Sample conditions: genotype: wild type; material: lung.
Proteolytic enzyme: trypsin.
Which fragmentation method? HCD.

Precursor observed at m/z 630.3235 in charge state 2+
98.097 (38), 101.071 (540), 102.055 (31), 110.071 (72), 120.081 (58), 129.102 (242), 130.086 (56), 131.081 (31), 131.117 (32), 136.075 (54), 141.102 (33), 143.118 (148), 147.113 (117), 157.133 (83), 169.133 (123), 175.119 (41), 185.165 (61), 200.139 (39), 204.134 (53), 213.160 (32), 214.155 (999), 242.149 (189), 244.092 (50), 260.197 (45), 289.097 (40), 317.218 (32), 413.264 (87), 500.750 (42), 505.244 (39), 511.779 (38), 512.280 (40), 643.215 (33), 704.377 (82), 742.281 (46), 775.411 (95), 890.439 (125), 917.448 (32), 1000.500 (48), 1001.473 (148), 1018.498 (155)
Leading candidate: unknown
Precursor neutral mass: 1258.632 Da